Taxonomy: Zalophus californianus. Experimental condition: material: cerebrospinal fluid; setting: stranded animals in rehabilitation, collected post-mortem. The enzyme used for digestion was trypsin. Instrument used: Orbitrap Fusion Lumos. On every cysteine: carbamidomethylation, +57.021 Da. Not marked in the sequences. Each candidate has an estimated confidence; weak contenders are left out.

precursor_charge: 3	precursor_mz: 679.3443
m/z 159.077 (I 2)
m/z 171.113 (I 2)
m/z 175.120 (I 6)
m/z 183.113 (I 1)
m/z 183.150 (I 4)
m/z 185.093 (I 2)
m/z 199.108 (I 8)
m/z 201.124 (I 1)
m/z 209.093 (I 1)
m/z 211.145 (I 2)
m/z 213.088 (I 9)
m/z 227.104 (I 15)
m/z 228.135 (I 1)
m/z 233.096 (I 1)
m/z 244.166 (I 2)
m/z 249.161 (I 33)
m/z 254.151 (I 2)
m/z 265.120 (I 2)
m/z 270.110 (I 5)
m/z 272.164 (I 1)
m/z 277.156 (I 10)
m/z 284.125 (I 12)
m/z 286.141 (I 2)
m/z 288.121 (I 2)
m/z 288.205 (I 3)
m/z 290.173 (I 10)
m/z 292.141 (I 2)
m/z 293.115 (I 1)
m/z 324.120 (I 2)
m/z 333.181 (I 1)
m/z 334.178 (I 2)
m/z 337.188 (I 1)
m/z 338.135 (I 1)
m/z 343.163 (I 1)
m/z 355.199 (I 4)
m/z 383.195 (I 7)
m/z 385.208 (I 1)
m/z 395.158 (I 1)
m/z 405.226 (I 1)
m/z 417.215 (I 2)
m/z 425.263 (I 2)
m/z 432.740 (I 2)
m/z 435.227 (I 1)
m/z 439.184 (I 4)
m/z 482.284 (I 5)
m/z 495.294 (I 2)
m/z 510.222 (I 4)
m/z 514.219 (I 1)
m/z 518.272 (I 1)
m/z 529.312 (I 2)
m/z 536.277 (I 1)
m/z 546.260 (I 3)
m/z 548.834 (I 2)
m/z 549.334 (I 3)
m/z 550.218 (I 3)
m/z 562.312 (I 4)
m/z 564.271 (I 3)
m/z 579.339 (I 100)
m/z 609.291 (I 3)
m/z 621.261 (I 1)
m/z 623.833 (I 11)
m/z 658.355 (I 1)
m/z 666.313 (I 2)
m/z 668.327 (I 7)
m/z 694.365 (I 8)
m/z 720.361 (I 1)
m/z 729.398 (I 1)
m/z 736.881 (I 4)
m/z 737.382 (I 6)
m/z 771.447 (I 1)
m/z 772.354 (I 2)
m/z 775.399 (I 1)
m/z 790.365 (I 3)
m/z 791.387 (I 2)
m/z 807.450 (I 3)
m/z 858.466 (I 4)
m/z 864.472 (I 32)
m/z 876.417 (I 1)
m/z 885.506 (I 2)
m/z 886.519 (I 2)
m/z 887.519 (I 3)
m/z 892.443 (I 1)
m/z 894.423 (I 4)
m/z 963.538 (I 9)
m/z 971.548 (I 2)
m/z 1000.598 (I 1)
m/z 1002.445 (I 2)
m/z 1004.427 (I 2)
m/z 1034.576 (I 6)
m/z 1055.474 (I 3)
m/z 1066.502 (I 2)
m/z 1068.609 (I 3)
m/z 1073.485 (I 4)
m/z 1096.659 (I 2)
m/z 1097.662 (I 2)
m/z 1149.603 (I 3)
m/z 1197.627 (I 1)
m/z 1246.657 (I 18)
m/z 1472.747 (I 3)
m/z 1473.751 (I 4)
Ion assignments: y(1) +R = 175.120 | y(2) +I = 288.205 | y(3) +H = 425.263 | y(4) +G = 482.284 | y(5) +P = 579.339 | y(5)++ = 290.173 | y(6) +D = 694.365 | y(7) +L = 807.450 | y(8) +G = 864.472 | y(8)++ = 432.740 | y(9) +V = 963.538 | y(10) +A = 1034.576 | y(11) +D = 1149.603 | y(12) +P = 1246.657 | y(12)++ = 623.833 | y(14) +PE = 1472.747 | y(14)++ = 736.881 | b(2) +YL = 277.156 | b(3) +G = 334.178 | b(4) +T = 435.227 | b(5) +E = 564.271 | b(7) +PE = 790.365 | b(9) +PD = 1002.445 | b(10) +A = 1073.485 | y(5)-NH3 = 562.312 | b(4)-H2O = 417.215 | b(5)-H2O = 546.260 | b(7)-H2O = 772.354 | b(10)-H2O = 1055.474 | a(2) = 249.161 | a(5) = 536.277 | internal GT = 159.077 | internal LG = 171.113 | internal PD-CO = 185.093 | internal EP-CO = 199.108 | internal EP-H2O = 209.093 | internal PD = 213.088 | internal EP = 227.104 | internal AVG = 228.135 | internal LGT-H2O = 254.151 | internal DPG = 270.110 | internal LGT = 272.164 | internal PDA = 284.125 | internal DAV = 286.141 | internal GTE = 288.121 | internal PGH = 292.141 | internal DAVG = 343.163 | internal PDAV = 383.195 | internal VGLD = 385.208 | internal PGHI = 405.226 | internal PEPD = 439.184 | internal PEPDA = 510.222 | internal PEPDAV = 609.291 | y(14)++ M+1 = 737.382 | y(14) M+1 = 1473.751
Best match: YLGTEPEPDAVGLDPGHIR [0.99]
Modifications: none; Calculated mass: 2035.0011 Da; Matched intensity: 81%; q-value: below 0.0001; Protein match: Sulfurtransferase (TST, A0A6J2CZ23); Observed mass: 2035.011 Da; Order not shown by the fragments: Y1-L2, P6-E7